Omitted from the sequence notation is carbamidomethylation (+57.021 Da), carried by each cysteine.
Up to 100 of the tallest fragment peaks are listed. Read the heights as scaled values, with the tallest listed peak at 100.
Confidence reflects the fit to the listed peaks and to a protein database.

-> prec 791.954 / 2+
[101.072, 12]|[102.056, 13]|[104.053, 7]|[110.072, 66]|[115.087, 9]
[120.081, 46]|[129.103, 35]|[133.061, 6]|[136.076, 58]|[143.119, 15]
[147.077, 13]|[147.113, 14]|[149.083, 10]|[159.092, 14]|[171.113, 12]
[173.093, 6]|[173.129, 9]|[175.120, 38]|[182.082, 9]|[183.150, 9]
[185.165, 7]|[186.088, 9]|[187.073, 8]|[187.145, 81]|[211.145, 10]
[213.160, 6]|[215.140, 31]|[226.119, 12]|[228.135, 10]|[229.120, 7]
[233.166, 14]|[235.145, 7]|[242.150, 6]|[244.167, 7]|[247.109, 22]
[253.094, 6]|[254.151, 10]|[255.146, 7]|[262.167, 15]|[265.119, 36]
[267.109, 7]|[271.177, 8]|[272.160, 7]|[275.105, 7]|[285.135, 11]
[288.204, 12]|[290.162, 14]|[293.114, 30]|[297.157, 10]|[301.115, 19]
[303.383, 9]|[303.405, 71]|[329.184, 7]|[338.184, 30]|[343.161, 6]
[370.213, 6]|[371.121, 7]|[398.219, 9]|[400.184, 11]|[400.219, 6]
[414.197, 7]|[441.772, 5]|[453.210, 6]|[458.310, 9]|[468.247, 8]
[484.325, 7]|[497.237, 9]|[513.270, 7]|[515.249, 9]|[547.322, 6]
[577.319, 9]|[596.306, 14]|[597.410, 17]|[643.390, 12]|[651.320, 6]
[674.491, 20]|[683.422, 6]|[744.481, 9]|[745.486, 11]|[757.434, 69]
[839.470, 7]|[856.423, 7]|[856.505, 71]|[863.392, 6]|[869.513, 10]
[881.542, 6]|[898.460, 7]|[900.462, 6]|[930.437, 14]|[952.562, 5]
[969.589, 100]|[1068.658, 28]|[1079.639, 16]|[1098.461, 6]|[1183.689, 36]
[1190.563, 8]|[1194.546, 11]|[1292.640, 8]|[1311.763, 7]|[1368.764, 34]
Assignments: 175.120 y1 | 288.204 y2 | 458.310 y4 | 643.390 y6 | 757.434 y7 | 856.505 y8 | 969.589 y9 | 1068.658 y10 | 1183.689 y11 | 1368.764 y14 | 215.140 b2 | 272.160 b3 | 329.184 b4 | 400.219 b5 | 515.249 b6 | 271.177 y2-NH3 | 839.470 y8-NH3 | 952.562 y9-NH3 | 254.151 b3-H2O | 497.237 b6-H2O | 596.306 b7-H2O | 187.145 a2 | 244.167 a3 | 186.088 internal GGA | 228.135 internal LGG | 242.150 internal AGI | 301.115 internal GGAD | 343.161 internal GADV
First choice: TLGGADVLVNNAGIIR, confident, 99%
Elemental formula: C68H119N21O22
Calculated mass: 1581.8839 Da
Explained intensity: 40%
Cleavages seen: 12 of 15
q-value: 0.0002
Neutral mass: 1581.893 Da

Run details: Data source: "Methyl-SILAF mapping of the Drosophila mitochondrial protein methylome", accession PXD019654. Organism(s): Drosophila melanogaster. enzyme=trypsin. Fragment ions were generated by HCD.